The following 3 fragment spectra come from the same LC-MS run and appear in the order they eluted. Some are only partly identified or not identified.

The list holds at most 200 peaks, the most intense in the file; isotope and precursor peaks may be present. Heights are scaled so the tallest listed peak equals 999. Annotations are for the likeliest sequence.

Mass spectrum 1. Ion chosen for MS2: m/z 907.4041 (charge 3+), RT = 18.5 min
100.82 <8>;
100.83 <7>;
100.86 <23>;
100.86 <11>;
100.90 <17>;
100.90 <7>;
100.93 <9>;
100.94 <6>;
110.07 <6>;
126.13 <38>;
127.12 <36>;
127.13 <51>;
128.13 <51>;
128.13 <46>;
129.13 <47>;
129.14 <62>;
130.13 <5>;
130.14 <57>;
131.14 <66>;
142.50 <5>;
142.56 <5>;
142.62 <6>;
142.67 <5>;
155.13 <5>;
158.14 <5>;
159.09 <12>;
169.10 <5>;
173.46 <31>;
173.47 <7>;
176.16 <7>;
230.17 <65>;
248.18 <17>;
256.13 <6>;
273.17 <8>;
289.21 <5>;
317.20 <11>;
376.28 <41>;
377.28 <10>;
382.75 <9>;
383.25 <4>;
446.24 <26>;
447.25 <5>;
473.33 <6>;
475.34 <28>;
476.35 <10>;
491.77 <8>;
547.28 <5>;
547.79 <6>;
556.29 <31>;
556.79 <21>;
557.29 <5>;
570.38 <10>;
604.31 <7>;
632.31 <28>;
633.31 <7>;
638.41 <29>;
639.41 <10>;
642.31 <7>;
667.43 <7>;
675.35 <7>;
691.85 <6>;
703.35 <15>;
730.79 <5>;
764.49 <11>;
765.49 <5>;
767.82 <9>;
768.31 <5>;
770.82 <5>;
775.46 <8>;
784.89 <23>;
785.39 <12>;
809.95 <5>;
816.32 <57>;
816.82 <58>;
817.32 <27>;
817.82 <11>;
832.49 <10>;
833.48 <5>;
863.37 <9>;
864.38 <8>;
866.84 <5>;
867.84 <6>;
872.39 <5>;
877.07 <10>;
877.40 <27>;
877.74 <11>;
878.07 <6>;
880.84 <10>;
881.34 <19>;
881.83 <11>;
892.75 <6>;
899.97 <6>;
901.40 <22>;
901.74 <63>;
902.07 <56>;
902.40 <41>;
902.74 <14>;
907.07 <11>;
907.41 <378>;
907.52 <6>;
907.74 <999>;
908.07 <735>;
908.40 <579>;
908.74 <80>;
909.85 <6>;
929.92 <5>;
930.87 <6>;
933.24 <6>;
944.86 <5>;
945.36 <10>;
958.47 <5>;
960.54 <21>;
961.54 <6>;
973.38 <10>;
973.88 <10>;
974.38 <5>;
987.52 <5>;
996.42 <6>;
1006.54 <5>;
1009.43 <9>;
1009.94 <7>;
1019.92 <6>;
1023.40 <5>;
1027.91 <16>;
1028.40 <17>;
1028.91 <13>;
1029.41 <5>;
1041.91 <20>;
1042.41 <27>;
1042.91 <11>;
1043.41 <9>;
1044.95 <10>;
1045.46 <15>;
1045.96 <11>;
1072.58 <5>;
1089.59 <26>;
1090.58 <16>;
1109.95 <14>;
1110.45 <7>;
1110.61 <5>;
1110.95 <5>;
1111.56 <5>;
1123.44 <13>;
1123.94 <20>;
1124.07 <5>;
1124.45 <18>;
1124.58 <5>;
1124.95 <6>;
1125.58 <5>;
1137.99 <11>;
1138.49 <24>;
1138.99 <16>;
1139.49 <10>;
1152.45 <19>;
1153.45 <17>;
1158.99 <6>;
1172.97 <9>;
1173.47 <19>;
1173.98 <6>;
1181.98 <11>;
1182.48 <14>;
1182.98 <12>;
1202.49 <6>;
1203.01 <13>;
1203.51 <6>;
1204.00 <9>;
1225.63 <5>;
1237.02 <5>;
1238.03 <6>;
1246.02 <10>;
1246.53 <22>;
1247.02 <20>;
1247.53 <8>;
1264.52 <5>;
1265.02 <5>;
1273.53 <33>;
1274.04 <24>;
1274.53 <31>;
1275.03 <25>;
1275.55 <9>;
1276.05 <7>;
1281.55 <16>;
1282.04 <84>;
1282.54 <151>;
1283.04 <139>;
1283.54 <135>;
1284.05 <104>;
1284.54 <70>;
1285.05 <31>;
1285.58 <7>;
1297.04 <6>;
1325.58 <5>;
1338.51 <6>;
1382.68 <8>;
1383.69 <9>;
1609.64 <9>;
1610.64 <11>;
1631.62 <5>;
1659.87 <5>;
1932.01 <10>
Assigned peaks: p³⁺ 13C at 907.74 | p³⁺ 13C2 at 908.07 | p³⁺ 13C3 at 908.40 | p³⁺ at 907.41 | reporter ion at 131.14 | intact tag at 230.17 | p-NH3³⁺ at 901.74 | reporter ion at 129.14 | reporter ion at 130.14 | p-NH3³⁺ 13C at 902.07 | reporter ion at 127.13 | reporter ion at 128.13 | reporter ion at 129.13 | reporter ion at 128.13 | y1 at 376.28 | p-NH3³⁺ 13C2 at 902.40 | reporter ion at 126.13 | reporter ion at 127.12 | y3 at 638.41 | b4 at 632.31 | y2 at 475.34 | b17²⁺ 13C at 1042.41 | b2 at 446.24 | y8 at 1089.59 | y18²⁺ 13C at 1138.49 | y12²⁺ at 784.89 | p-H2O³⁺ at 901.40 | y7 at 960.54 | b17²⁺ at 1041.91 | b18²⁺ 13C at 1123.94 | b19²⁺ 13C at 1173.47 | b8 at 1152.45 | a8 at 1124.45 | b8 13C at 1153.45 | y18²⁺ 13C2 at 1138.99 | y8 13C at 1090.58 | y16²⁺ 13C at 1045.46 | b5 at 703.35 | p-NH3³⁺ 13C3 at 902.74 | b18²⁺ at 1123.44 | y12²⁺ 13C at 785.39 | W immonium at 159.09 | b17²⁺ 13C2 at 1042.91 | y16²⁺ 13C2 at 1045.96 | b1 at 317.20 | y18²⁺ at 1137.99 | y18²⁺ 13C3 at 1139.49 | y2 13C at 476.35 | y5 at 832.49 | y3 13C at 639.41 | y16²⁺ at 1044.95 | y1 13C at 377.28 | b17²⁺ 13C3 at 1043.41 | y11 13C at 1383.69 | y15²⁺ at 1009.43 | b19²⁺ at 1172.97 | b6 at 863.37 | y11 at 1382.68 | y4 at 775.46 | b6 13C at 864.38 | y15²⁺ 13C at 1009.94 | y10²⁺ at 642.31 | b4 13C at 633.31 | a4 at 604.31 | a5 at 675.35 | y11²⁺ at 691.85 | H immonium at 110.07 | y7 13C at 961.54 | b19²⁺ 13C2 at 1173.98 | b9 at 1338.51 | y5 13C at 833.48 | b7 at 1023.40 | b2 13C at 447.25 | reporter ion at 130.13 | b12 at 1631.62 | a1 at 289.21
Likeliest peptide: (+229.16)-SEGEAC(+57.02)C(+57.02)EWVGDEGAGHYVK(+229.16) plus a sodium ion in place of a proton (+21.982 Da), site not determined
P(correct): 90%
Other candidates: none in contention
Taxon: Chaetomium thermophilum

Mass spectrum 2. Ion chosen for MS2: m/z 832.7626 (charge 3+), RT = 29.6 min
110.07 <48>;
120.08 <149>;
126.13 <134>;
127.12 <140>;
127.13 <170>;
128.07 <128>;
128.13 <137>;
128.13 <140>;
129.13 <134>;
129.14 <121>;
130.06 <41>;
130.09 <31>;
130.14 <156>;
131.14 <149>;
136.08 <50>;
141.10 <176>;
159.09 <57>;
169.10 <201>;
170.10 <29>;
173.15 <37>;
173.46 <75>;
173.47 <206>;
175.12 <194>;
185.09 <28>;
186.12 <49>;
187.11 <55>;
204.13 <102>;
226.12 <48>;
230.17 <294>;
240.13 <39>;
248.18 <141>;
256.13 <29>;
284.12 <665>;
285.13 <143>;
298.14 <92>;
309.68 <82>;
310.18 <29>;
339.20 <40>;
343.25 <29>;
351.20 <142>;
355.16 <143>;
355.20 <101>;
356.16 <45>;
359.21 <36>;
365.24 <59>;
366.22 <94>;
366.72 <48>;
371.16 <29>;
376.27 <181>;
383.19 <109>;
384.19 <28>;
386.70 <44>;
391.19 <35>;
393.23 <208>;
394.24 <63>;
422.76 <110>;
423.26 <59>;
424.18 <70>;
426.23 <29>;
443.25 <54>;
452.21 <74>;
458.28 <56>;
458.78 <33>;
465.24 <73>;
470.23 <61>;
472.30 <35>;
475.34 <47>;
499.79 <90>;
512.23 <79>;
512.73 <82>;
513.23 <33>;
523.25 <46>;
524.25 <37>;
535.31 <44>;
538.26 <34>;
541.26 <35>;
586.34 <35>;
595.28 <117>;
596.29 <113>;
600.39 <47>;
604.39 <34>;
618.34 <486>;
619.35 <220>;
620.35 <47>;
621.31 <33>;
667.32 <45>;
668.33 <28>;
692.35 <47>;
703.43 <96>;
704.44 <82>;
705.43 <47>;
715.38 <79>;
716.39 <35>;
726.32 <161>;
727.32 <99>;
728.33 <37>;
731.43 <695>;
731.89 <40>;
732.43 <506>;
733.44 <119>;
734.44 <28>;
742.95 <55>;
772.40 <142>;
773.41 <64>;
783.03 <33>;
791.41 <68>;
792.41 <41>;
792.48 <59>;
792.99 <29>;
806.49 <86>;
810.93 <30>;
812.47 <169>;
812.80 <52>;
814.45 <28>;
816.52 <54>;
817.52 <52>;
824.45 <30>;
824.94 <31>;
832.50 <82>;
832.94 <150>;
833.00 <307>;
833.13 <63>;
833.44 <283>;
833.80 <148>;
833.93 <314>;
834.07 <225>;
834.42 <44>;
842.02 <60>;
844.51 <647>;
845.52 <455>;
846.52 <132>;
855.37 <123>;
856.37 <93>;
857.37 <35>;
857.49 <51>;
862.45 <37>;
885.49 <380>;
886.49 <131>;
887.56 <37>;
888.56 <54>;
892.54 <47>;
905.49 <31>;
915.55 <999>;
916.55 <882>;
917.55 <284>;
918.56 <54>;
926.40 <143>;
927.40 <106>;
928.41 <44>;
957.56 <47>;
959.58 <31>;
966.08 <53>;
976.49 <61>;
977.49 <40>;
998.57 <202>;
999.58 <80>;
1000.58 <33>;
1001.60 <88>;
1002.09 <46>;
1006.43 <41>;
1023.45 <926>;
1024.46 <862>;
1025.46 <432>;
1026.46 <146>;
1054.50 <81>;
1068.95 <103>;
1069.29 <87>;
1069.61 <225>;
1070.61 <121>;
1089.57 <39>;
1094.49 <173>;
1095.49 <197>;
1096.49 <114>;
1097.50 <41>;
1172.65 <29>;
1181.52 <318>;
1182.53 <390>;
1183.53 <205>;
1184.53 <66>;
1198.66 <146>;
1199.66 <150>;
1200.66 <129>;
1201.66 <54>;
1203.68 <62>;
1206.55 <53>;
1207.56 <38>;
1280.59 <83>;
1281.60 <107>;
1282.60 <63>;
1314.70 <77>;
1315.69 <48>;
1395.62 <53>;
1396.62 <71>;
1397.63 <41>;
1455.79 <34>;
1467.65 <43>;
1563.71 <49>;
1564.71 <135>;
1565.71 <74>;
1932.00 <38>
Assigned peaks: b6 at 915.55 | y9 at 1023.45 | b6 13C at 916.55 | y9 13C at 1024.46 | b4 at 731.43 | b5 at 844.51 | b4 13C at 732.43 | b3 at 618.34 | b5 13C at 845.52 | y9 13C2 at 1025.46 | y11 13C at 1182.53 | y11 at 1181.52 | intact tag at 230.17 | b6 13C2 at 917.55 | b3 13C at 619.35 | b1 at 393.23 | y11 13C2 at 1183.53 | internal AP at 169.10 | y10 13C at 1095.49 | y1 at 175.12 | internal AP-CO at 141.10 | y10 at 1094.49 | reporter ion at 127.13 | y6 at 726.32 | reporter ion at 130.14 | reporter ion at 131.14 | F immonium at 120.08 | y9 13C3 at 1026.46 | y8 at 926.40 | reporter ion at 128.13 | reporter ion at 127.12 | reporter ion at 128.13 | reporter ion at 126.13 | reporter ion at 129.13 | b5 13C2 at 846.52 | y7 at 855.37 | reporter ion at 129.14 | b4 13C2 at 733.44 | y5 at 595.28 | y10 13C2 at 1096.49 | y5 13C at 596.29 | y12 13C at 1281.60 | y8 13C at 927.40 | internal VSAP at 355.20 | y6 13C at 727.32 | a4 at 703.43 | y7 13C at 856.37 | internal PAE at 298.14 | y12 at 1280.59 | a4 13C at 704.44 | y9²⁺ 13C at 512.73 | y9²⁺ at 512.23 | y13 13C at 1396.62 | y11 13C3 at 1184.53 | b1 13C at 394.24 | y12 13C2 at 1282.60 | a1 at 365.24 | internal VS at 187.11 | b6 13C3 at 918.56 | a6 13C at 888.56 | a5 at 816.52 | y13 at 1395.62 | a5 13C at 817.52 | Y immonium at 136.08 | internal PQ at 226.12 | a4 13C2 at 705.43 | b3 13C2 at 620.35 | y8 13C2 at 928.41 | y13 13C2 at 1397.63 | y9-NH3 at 1006.43 | y10 13C3 at 1097.50 | internal PQI at 339.20 | internal APA at 240.13 | y6 13C2 at 728.33 | a6 at 887.56 | y3 at 391.19 | y4 at 538.26 | y9²⁺ 13C2 at 513.23 | internal AP 13C at 170.10 | internal AP(+15.99)AD at 371.16 | internal AP(+15.99)A at 256.13 | internal AP(+15.99) at 185.09 | b4 13C3 at 734.44
Likeliest peptide: (+229.16)-YPQIIAP(+15.99)ADVSAPAEMGFTDR selected as M+2
P(correct): 80%
Other candidates: none in contention

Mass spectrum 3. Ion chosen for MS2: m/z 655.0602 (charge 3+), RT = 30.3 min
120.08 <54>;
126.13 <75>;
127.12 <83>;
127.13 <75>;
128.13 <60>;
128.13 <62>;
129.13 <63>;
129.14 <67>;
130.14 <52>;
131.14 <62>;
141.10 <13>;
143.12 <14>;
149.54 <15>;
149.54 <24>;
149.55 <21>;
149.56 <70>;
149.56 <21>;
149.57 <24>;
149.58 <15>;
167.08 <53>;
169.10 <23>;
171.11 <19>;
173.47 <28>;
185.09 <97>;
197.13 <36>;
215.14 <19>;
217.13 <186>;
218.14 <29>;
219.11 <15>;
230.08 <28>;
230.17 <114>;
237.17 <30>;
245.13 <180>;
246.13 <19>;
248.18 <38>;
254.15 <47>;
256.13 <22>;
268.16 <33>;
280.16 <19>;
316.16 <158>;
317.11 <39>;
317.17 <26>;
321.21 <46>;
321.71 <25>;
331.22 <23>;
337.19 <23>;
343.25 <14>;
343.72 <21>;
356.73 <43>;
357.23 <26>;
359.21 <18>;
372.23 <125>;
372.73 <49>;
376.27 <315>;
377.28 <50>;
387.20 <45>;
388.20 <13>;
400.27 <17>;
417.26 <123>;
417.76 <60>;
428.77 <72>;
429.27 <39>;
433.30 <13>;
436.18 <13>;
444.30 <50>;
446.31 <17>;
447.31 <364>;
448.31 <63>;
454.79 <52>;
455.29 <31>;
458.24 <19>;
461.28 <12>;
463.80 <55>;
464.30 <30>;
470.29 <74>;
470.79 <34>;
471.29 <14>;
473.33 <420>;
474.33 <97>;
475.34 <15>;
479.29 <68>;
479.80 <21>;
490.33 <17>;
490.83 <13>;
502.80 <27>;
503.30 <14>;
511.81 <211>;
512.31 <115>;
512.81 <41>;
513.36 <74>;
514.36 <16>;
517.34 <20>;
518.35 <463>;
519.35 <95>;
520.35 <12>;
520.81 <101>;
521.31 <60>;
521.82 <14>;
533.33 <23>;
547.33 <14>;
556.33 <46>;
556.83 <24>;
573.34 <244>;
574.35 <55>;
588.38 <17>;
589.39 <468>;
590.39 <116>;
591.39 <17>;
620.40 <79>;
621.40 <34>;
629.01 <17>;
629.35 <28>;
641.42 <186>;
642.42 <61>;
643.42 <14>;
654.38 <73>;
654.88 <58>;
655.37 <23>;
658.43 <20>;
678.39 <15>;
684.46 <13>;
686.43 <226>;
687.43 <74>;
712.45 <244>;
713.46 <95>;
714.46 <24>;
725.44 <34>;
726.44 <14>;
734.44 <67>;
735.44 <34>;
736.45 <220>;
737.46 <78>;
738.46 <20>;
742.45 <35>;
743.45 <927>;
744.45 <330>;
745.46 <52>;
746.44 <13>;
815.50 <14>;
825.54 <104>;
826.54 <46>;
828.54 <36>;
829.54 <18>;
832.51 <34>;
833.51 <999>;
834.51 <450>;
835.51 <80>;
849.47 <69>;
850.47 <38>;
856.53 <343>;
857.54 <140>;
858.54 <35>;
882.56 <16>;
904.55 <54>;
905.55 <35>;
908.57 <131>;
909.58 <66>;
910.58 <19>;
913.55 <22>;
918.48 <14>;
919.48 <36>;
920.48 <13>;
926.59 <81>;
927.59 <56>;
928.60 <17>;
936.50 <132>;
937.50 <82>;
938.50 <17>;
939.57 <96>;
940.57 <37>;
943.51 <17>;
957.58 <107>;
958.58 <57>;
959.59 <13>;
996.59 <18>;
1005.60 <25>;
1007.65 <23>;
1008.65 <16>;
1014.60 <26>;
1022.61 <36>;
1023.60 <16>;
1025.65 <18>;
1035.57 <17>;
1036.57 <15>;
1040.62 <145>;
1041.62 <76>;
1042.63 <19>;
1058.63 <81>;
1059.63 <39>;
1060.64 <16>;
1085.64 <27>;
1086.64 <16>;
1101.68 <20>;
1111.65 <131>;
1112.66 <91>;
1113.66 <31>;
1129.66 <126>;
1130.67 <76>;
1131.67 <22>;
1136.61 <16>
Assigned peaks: y6 at 833.51 | b5 at 743.45 | y4 at 589.39 | y3 at 518.35 | y6 13C at 834.51 | y2 at 447.31 | b6 at 856.53 | b5 13C at 744.45 | y1 at 376.27 | b3 at 573.34 | b4 at 686.43 | y5 at 736.45 | internal PF-CO at 217.13 | internal PF at 245.13 | internal APF at 316.16 | b8-H2O at 1040.62 | b6 13C at 857.54 | b9-H2O at 1111.65 | b9 at 1129.66 | y6²⁺ at 417.26 | y4 13C at 590.39 | intact tag at 230.17 | b7 at 957.58 | b7-H2O at 939.57 | y3 13C at 519.35 | b9-H2O 13C at 1112.66 | reporter ion at 127.12 | b8 at 1058.63 | y6 13C2 at 835.51 | y5 13C at 737.46 | b8-H2O 13C at 1041.62 | b9 13C at 1130.67 | reporter ion at 127.13 | reporter ion at 126.13 | b4 13C at 687.43 | reporter ion at 129.14 | y2 13C at 448.31 | reporter ion at 129.13 | reporter ion at 128.13 | reporter ion at 131.14 | y6²⁺ 13C at 417.76 | reporter ion at 128.13 | b7 13C at 958.58 | b3 13C at 574.35 | y7 at 904.55 | F immonium at 120.08 | reporter ion at 130.14 | b5 13C2 at 745.46 | b2 at 444.30 | y1 13C at 377.28 | internal APFA at 387.20 | b8 13C at 1059.63 | b7-H2O 13C at 940.57 | a6 at 828.54 | internal LT-H2O at 197.13 | b6 13C2 at 858.54 | y7 13C at 905.55 | b5-H2O at 725.44 | b9-H2O 13C2 at 1113.66 | internal PF-CO 13C at 218.14 | internal APF 13C at 317.17 | y8 at 1005.60 | internal AP at 169.10 | b1 at 331.22 | b9 13C2 at 1131.67 | a9 at 1101.68 | a4 at 658.43 | y5 13C2 at 738.46 | internal IG at 171.11 | internal PF 13C at 246.13 | internal LT at 215.14 | b8-H2O 13C2 at 1042.63 | internal PFAAA at 458.24 | a6 13C at 829.54 | y4 13C2 at 591.39 | b8 13C2 at 1060.64 | internal FA at 219.11 | internal IG-CO at 143.12 | b5-H2O 13C at 726.44 | internal APFA 13C at 388.20 | internal AP-CO at 141.10 | b7 13C2 at 959.59 | y3 13C2 at 520.35
Likeliest peptide: (+229.16)-TIEIGLTTAPFAAAK(+229.16) selected as M+1
P(correct): 99%
Other candidates: none in contention
Taxon: Chaetomium thermophilum

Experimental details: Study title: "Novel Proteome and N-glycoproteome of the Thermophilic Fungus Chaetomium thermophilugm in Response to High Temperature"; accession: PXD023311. Taxonomy: Thermochaetoides thermophila. Protein cleavage by trypsin. For these measurements the instrument was Q Exactive Plus and fragmentation was done by HCD.